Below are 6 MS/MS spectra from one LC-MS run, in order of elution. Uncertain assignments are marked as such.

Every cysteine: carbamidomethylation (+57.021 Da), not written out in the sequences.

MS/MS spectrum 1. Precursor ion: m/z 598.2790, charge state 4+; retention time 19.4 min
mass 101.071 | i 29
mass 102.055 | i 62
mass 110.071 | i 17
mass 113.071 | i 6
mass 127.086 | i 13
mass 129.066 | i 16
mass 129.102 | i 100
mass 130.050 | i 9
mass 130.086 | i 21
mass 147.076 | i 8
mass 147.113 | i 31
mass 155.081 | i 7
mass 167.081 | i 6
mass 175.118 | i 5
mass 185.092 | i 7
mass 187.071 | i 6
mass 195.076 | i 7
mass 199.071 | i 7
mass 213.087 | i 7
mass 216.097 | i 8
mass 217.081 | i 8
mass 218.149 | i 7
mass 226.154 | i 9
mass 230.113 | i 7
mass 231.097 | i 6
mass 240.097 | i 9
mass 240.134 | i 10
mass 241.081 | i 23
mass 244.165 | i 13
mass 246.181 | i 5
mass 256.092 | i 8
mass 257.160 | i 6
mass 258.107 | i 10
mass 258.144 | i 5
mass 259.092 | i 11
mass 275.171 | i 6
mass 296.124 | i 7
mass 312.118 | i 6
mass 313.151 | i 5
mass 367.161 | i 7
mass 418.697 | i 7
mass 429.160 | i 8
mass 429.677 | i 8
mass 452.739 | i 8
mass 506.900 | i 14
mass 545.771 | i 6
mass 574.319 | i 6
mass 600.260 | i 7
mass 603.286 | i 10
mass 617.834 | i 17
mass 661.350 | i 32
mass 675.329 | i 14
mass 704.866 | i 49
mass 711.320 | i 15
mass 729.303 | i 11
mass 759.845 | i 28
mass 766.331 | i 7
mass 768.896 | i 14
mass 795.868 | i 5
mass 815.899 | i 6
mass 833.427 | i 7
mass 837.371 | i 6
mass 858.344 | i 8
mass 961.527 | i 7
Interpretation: QEAGKEGTAPSEN(+0.98)GETKAEEAQK 0.90
Error: -0.5 ppm | Intensity explained: 51% | Organism: Homo sapiens | Order not fixed by the main ion series: Q1-E2, A3-A9, S11-E12, G14-E15, T16-K17, A18-A21
Labelled peaks: 101.071 -> a1, 102.055 -> imm. E, 129.102 -> y1-H2O, 130.086 -> y1-NH3, 147.113 -> y1, 230.113 -> a2, 240.097 -> b2-H2O, 241.081 -> b2-NH3, 257.160 -> y2-H2O, 258.107 -> b2, 258.144 -> y2-NH3, 275.171 -> y2, 312.118 -> b3-NH3, 313.151 -> b6-H2O++, 429.160 -> int PSEN(+0.98), 452.739 -> y8++, 506.900 -> y14+++, 545.771 -> y10++, 603.286 -> y11++, 675.329 -> y6, 711.320 -> y13++, 759.845 -> y14++, 837.371 -> y16-NH3++

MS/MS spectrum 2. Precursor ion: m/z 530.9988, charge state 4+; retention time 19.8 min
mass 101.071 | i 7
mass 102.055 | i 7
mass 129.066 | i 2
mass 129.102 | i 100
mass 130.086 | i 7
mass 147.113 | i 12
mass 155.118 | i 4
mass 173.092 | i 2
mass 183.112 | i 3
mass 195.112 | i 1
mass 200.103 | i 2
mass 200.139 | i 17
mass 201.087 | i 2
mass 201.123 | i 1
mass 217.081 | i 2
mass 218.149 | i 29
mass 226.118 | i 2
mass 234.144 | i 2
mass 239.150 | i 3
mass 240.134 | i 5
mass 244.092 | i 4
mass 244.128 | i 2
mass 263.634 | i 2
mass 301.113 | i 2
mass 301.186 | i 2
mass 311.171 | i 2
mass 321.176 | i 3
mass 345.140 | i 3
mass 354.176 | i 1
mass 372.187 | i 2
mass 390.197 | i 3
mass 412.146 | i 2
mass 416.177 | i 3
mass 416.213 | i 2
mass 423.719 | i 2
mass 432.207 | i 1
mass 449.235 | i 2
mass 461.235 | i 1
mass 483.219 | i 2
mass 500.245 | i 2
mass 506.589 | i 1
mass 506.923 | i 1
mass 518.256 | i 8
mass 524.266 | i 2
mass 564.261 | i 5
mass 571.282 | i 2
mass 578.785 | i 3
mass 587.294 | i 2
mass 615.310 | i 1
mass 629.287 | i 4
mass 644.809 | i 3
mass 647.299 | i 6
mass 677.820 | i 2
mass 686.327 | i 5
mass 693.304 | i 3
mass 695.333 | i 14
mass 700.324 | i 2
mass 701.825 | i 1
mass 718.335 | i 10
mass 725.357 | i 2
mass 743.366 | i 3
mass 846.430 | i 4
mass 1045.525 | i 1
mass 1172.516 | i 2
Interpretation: DKQQAEENEKNLEDQSSK isolated at M+1 0.90
Intensity explained: 48% | Organism: Homo sapiens | Order not fixed by the main ion series: D1-K2, E7-L12
Labelled peaks: 101.071 -> imm. Q, 102.055 -> imm. E, 129.102 -> y1-H2O, 130.086 -> y1-NH3, 147.113 -> y1, 226.118 -> b2-H2O, 234.144 -> y2, 244.128 -> b2, 321.176 -> y3, 354.176 -> b3-H2O, 372.187 -> b3, 432.207 -> y4-NH3, 449.235 -> y4, 483.219 -> b4-NH3, 500.245 -> b4, 564.261 -> y5, 571.282 -> b5, 693.304 -> y6, 700.324 -> b6, 701.825 -> y12-H2O++

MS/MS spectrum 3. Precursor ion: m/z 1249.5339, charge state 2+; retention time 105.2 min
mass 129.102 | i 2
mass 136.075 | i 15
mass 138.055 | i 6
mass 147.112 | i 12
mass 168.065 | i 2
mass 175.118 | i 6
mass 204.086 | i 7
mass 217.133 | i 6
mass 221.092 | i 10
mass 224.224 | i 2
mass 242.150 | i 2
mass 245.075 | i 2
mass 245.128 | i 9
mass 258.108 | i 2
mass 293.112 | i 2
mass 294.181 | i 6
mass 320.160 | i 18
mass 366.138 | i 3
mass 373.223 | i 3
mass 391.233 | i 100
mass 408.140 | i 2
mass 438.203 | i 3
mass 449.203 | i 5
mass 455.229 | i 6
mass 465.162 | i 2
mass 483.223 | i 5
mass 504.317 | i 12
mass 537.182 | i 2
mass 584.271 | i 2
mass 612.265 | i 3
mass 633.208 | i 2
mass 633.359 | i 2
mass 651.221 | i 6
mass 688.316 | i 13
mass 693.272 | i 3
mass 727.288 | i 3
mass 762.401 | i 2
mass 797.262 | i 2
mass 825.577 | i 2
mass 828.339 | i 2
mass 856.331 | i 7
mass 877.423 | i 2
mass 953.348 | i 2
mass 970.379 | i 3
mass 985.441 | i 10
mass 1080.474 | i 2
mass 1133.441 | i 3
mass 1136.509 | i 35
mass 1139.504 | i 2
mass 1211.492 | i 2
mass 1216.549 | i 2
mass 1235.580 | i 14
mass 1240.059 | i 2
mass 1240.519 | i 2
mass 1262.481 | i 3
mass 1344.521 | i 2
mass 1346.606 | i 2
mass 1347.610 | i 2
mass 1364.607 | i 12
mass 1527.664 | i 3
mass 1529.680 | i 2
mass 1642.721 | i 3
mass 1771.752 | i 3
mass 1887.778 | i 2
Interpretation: YGVYEDENYEVGSDDEEIPFK isolated at M+1 0.90
Intensity explained: 77% | Organism: Homo sapiens | Order not fixed by the main ion series: Y1-G2, G12-D14
Labelled peaks: 129.102 -> y1-H2O, 136.075 -> imm. Y, 147.112 -> y1, 217.133 -> int PF-CO, 221.092 -> b2, 245.075 -> int ED, 245.128 -> int PF, 293.112 -> int YE, 294.181 -> y2, 320.160 -> b3, 373.223 -> y3-H2O, 391.233 -> y3, 408.140 -> int YED, 449.203 -> int GVYE, 455.229 -> a4, 483.223 -> b4, 504.317 -> y4, 537.182 -> int YEDE, 584.271 -> a5, 612.265 -> b5, 633.359 -> y5, 727.288 -> b6, 762.401 -> y6, 828.339 -> a7, 856.331 -> b7, 877.423 -> y7, 953.348 -> b8-NH3, 970.379 -> b8, 1133.441 -> b9, 1136.509 -> y10, 1235.580 -> y11, 1240.519 -> p-NH3++, 1262.481 -> b10, 1344.521 -> b11-NH3, 1346.606 -> y12-H2O, 1347.610 -> y12-H2O isotope, 1364.607 -> y12

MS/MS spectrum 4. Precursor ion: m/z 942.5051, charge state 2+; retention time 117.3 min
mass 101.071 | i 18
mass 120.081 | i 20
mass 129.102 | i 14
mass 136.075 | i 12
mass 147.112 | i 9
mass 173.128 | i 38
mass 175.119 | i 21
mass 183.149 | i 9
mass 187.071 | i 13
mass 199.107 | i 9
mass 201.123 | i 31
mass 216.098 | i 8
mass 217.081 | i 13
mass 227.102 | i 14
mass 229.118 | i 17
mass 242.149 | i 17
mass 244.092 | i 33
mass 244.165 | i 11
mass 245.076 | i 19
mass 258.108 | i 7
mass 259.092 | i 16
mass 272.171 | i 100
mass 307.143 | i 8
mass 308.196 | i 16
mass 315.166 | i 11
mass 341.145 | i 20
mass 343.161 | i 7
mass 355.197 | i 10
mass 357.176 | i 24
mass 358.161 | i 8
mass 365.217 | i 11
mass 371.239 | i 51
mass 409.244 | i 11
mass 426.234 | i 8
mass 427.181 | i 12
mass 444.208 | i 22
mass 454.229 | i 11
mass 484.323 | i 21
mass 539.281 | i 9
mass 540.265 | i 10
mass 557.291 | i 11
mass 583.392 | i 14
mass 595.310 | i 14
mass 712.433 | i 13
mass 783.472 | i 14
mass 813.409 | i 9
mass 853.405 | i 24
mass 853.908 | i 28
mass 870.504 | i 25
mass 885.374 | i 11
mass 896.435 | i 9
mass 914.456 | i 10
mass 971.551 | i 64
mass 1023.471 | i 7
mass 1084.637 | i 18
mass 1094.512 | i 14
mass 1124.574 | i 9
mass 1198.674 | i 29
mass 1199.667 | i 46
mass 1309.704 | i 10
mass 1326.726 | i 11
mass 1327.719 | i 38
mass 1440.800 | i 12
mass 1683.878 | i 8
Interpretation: TVNELQ(+0.98)NLTSAEVIVPR 0.70; alternatively TVNELQN(+0.98)LTSAEVIVPR 0.30
The site of the modification is ambiguous.
Organism: Homo sapiens
Labelled peaks for the first candidate: 173.128 -> a2, 175.119 -> y1, 201.123 -> b2, 216.098 -> int NE-CO, 229.118 -> int EV, 244.092 -> int NE, 272.171 -> y2, 315.166 -> b3, 343.161 -> int VNE, 357.176 -> int NEL, 371.239 -> y3, 427.181 -> b4-NH3, 444.208 -> b4, 484.323 -> y4, 539.281 -> b5-H2O, 540.265 -> b5-NH3, 557.291 -> b5, 583.392 -> y5, 712.433 -> y6, 783.472 -> y7, 870.504 -> y8, 896.435 -> b8-NH3, 971.551 -> y9, 1084.637 -> y10, 1198.674 -> y11, 1309.704 -> y12-H2O, 1327.719 -> y12, 1440.800 -> y13, 1683.878 -> y15

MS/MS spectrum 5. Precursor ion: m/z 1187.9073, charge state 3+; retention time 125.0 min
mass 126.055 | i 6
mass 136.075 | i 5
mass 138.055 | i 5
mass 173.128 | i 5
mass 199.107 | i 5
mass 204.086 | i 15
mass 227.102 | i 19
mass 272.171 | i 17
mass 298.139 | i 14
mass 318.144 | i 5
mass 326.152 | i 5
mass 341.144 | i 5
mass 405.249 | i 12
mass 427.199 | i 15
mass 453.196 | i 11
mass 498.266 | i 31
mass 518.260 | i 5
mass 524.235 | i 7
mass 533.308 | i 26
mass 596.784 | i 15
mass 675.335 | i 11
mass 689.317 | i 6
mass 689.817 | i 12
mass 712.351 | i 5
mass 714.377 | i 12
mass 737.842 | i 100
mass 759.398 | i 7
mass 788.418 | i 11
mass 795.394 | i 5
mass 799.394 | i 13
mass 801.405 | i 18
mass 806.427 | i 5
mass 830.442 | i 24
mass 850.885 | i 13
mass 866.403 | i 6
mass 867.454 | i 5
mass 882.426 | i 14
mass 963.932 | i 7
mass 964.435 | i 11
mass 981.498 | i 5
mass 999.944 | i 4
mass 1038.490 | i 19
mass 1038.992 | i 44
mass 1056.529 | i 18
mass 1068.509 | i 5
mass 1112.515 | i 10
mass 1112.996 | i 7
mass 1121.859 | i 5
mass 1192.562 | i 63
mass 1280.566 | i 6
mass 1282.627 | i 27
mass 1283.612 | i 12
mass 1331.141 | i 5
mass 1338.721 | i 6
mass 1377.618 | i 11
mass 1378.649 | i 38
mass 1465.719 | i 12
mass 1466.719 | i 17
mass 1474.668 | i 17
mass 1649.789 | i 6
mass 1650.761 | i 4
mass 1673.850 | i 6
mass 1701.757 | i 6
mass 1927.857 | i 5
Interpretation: IYESVLTPPPLGAPEAPEPEPPPADDSPAEPEPR 0.90
Error: -5.6 ppm | Intensity explained: 43% | Organism: Homo sapiens | Order not fixed by the main ion series: I1-T7, P8-A13, P14-A16, P17-E18, P19-E20, P23-D26, P28-E30, P31-E32, P33-R34
Labelled peaks: 136.075 -> imm. Y, 272.171 -> y2, 298.139 -> int APE, 405.249 -> int PPPL, 453.196 -> int PEPE, 498.266 -> y4, 518.260 -> int PEPPP, 524.235 -> int PEAPE, 533.308 -> int PPPLGA, 689.317 -> y13++, 737.842 -> y14++, 788.418 -> b7-H2O, 795.394 -> y7, 806.427 -> b7, 850.885 -> y16++, 882.426 -> y8, 963.932 -> y18++, 964.435 -> y18++ isotope, 1280.566 -> y12, 1338.721 -> b13, 1377.618 -> y13, 1378.649 -> y27++, 1474.668 -> y14

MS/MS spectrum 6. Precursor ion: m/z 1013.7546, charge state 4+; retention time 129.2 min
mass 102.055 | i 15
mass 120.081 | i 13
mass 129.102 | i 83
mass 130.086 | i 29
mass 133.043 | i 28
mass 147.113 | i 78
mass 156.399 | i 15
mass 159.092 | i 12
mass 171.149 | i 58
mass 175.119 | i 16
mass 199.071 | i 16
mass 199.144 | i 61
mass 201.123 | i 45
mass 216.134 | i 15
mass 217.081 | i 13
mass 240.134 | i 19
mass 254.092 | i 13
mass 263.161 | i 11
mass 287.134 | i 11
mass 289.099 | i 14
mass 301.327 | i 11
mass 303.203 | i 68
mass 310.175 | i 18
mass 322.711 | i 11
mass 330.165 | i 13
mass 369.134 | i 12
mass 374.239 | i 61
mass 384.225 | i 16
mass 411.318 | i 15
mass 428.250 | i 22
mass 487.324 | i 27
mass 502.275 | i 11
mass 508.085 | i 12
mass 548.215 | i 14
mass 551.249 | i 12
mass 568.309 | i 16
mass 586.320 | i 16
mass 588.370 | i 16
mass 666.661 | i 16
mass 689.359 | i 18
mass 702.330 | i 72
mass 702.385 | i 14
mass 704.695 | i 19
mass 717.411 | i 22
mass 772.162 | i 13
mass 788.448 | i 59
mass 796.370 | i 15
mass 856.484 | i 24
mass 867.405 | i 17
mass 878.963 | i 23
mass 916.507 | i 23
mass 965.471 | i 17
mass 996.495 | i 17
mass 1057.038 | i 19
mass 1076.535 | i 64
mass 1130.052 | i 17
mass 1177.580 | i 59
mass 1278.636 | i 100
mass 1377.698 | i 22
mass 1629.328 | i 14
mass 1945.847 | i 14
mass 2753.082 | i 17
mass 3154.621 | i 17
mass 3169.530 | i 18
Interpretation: VVGQTTPESFEKAPQ(+0.98)VTESIESSELVTTCQAETLAGVK 0.80; alternatively VVGQTTPESFEKAPQVTESIESSELVTTCQAETLAGVK isolated at M+1 0.05
Deamidation and a 13C precursor both add about 1 Da.
Organism: Homo sapiens
Labelled peaks for the first candidate: 102.055 -> imm. E, 120.081 -> imm. F, 129.102 -> y1-H2O, 130.086 -> y1-NH3, 133.043 -> imm. C(cam), 147.113 -> y1, 171.149 -> a2, 199.071 -> int ES-H2O, 199.144 -> b2, 201.123 -> int VT, 217.081 -> int ES, 287.134 -> int GQT, 303.203 -> y3, 330.165 -> int Q(+0.98)VT, 374.239 -> y4, 384.225 -> b4, 487.324 -> y5, 568.309 -> b6-H2O, 586.320 -> b6, 588.370 -> y6, 689.359 -> y13++, 717.411 -> y7, 788.448 -> y8, 916.507 -> y9, 965.471 -> b18++, 1076.535 -> y10, 1130.052 -> b21++, 1177.580 -> y11, 1278.636 -> y12, 1377.698 -> y13

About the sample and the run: Sample: Homo sapiens. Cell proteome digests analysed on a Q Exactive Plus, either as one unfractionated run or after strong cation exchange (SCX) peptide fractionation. Conditions of this sample: method: strong cation exchange fractionation; extract: strong cation exchange peptide fraction; fraction: SCX fraction 3. Digest: trypsin. Acquired with HCD fragmentation.